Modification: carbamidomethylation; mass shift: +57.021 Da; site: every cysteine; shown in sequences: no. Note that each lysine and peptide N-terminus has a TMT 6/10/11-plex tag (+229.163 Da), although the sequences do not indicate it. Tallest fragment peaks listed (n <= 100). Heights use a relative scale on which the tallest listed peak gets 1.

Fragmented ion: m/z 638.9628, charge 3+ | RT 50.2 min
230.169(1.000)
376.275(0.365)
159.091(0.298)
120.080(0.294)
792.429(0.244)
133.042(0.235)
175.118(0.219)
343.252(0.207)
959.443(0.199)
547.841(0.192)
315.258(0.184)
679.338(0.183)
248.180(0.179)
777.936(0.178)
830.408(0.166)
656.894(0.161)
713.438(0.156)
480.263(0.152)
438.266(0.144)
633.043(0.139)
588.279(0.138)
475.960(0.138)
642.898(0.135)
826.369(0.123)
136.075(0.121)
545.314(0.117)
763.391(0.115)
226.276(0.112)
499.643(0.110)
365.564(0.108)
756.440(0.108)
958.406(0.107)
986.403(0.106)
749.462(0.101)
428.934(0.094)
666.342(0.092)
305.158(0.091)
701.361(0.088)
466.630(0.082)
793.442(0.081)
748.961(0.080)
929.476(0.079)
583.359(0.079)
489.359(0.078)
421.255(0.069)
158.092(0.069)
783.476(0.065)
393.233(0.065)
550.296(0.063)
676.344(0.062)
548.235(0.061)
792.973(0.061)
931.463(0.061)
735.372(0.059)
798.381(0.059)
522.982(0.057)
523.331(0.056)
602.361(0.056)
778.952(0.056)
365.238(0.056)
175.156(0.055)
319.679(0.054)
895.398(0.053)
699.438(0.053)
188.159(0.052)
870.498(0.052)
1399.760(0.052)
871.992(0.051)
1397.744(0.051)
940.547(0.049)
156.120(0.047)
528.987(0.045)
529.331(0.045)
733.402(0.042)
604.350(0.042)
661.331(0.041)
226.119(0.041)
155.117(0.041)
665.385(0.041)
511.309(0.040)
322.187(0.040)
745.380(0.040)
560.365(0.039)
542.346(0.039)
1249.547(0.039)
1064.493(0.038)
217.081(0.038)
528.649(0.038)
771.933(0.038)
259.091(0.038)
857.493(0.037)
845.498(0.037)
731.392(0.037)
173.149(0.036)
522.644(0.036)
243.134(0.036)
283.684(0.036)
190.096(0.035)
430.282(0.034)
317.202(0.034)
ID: YSWCCHLEEVFR
ID confidence: high
Not ruled out: none
Molecular formula: C83[13C]4H124N21[15N]O23S2
Intensity explained: 38%
Bonds covered: 11 of 11
Measured neutral mass: 1913.867 Da
Order not shown by the fragments: none
Fragment ions: 175.118 -> y1, 322.187 -> y2, 421.255 -> y3, 550.296 -> y4, 679.338 -> y5, 792.429 -> y6, 929.476 -> y7, 1249.547 -> y9, 393.233 -> b1, 480.263 -> b2, 666.342 -> b3, 826.369 -> b4, 986.403 -> b5, 158.092 -> y1-NH3, 305.158 -> y2-NH3, 661.331 -> y5-H2O, 365.238 -> a1, 798.381 -> a4, 958.406 -> a5, 120.080 -> F immonium, 133.042 -> C(cam) immonium, 136.075 -> Y immonium, 159.091 -> W immonium, 230.169 -> whole tag

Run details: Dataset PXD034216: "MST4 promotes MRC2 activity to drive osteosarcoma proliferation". Organism of origin: Homo sapiens. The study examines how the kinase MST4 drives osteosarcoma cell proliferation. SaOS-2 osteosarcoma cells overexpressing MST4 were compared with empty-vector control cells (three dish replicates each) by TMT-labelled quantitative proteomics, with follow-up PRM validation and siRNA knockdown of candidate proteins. Digestion enzyme: trypsin. Fragment spectra were generated by HCD and measured on Orbitrap Fusion.